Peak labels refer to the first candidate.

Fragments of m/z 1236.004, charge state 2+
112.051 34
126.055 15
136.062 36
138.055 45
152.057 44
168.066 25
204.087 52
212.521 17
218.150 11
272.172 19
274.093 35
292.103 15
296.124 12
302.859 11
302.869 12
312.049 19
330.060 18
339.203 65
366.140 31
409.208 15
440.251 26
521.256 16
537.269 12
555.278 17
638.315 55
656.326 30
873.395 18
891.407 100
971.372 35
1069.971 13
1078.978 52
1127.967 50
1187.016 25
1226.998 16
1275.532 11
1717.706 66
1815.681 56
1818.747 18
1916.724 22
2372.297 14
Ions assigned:
891.407 → y9+
1717.706 → y17-H3PO4+
339.203 → int PLQ
1815.681 → y17+
638.315 → b6-H2O+
1078.978 → y21-H3PO4++
1127.967 → y21++
656.326 → b6+
440.251 → int PLQT
1187.016 → precursor-H3PO4++
1916.724 → y18+
1818.747 → y18-H3PO4+
873.395 → y9-H2O+
555.278 → b5+
1226.998 → precursor-H2O++
521.256 → y5+
409.208 → b4-H2O+
296.124 → b3-H2O+
537.269 → b5-H2O+
218.150 → y2+
1275.532 → y13-H3PO4+
Candidates:
#1 ESPLQTPTEDGS(ph)EEPGSETSDAK, probability 55%
#2 ESPLQTPTEDGSEEPGS(ph)ETSDAK, probability 30%
#3 something unlisted, probability 15%
Protein: Microtubule-associated protein tau (MAPT, P10636)
Location: 45-67
Protein's organism: Homo sapiens

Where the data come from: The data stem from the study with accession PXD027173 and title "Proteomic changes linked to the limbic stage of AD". The sample was taken from Homo sapiens. Sample conditions: material: brain tissue, entorhinal cortex; clinical group: Alzheimer's disease (Braak stage III-IV); extract: Fe(III)-IMAC phosphopeptide enrichment. For digestion, trypsin was used. Peptides were fragmented with HCD and the spectra were recorded on Q Exactive HF.